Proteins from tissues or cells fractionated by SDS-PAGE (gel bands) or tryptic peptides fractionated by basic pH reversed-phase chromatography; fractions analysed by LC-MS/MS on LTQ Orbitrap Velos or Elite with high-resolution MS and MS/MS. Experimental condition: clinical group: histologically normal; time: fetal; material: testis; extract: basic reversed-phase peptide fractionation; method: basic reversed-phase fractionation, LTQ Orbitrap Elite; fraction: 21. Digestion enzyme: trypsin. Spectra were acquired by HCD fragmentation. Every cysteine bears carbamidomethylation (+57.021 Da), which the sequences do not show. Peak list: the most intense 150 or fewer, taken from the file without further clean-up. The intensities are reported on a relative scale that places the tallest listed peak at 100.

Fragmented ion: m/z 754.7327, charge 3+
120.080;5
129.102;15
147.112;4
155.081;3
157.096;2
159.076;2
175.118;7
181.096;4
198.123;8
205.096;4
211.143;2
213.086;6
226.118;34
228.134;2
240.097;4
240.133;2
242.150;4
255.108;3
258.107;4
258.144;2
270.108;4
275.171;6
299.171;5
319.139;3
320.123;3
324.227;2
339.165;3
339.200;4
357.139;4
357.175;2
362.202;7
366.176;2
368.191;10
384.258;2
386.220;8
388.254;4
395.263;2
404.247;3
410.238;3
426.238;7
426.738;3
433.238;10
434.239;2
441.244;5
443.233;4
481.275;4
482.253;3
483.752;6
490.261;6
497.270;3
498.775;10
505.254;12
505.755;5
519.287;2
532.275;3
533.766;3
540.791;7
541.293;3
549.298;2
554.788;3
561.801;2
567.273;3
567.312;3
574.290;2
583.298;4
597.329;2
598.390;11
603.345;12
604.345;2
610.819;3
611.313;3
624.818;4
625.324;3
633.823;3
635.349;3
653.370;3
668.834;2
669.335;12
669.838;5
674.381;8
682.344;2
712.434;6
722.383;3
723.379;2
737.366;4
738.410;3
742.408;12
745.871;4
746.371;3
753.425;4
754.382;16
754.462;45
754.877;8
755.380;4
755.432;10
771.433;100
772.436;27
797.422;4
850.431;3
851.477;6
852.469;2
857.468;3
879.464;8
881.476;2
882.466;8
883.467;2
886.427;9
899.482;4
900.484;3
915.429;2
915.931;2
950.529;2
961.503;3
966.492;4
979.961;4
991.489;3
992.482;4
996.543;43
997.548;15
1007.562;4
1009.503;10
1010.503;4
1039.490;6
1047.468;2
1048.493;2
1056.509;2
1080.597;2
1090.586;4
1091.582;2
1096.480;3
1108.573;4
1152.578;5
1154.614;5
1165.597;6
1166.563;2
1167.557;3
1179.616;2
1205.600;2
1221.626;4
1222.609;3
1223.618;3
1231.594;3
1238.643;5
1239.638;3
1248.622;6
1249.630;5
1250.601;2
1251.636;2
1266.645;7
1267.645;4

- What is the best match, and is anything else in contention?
  [+43.0058]-DKRPLSGPDVGTPQPAGLASGAK (confidence 99%)

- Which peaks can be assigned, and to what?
  129.102 (y1-H2O), 147.112 (y1), 155.081 (internal GP), 157.096 (internal VG), 159.076 (internal GT), 198.123 (internal PQ-CO), 211.143 (internal PL), 213.086 (internal PD), 226.118 (internal PQ), 242.150 (internal AGL), 258.144 (y3-NH3), 270.108 (b2-NH3), 275.171 (y3), 339.200 (internal PAGL), 357.139 (internal SGPD), 362.202 (y4), 386.220 (y9²⁺), 410.238 (internal PAGLA), 433.238 (y5), 434.239 (y5 iso1), 441.244 (y10-H2O²⁺), 443.233 (b3), 490.261 (y11-NH3²⁺), 497.270 (internal PAGLAS), 498.775 (y11²⁺), 505.254 (b9²⁺), 505.755 (b9²⁺ iso1), 540.791 (y12-NH3²⁺), 541.293 (y12-NH3²⁺ iso1), 549.298 (y12²⁺), 554.788 (b10²⁺), 567.273 (internal PLSGPD), 574.290 (b11-H2O²⁺), 583.298 (b11²⁺), 603.345 (y7), 604.345 (y7 iso1), 624.818 (b12-H2O²⁺), 625.324 (b12-H2O²⁺ iso1), 633.823 (b12²⁺), 653.370 (b5), 674.381 (y8), 682.344 (b13²⁺), 737.366 (b14-H2O²⁺), 771.433 (y9), 772.436 (y9 iso1), 797.422 (b7), 881.476 (y10-H2O), 882.466 (y10-NH3), 883.467 (y10-NH3 iso1), 899.482 (y10), 900.484 (y10 iso1), 991.489 (b9-H2O), 992.482 (b9-NH3), 996.543 (y11), 997.548 (y11 iso1), 1009.503 (b9), 1010.503 (b9 iso1), 1108.573 (b10), 1154.614 (y13), 1165.597 (b11), 1238.643 (a12), 1239.638 (a12 iso1), 1248.622 (b12-H2O), 1249.630 (b12-H2O iso1), 1266.645 (b12), 1267.645 (b12 iso1)

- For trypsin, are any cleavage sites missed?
  1; cleavage was missed after K2.

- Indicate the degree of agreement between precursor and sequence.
  Using the theoretical m/z of 754.7327, one obtains an error of -0.1 ppm.

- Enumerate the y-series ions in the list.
  y1, y3, y4, y5, y7, y8, y9, y10, y11, y12 and y13.

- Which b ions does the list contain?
  b3, b5, b7, b9, b10, b11, b12 and b13.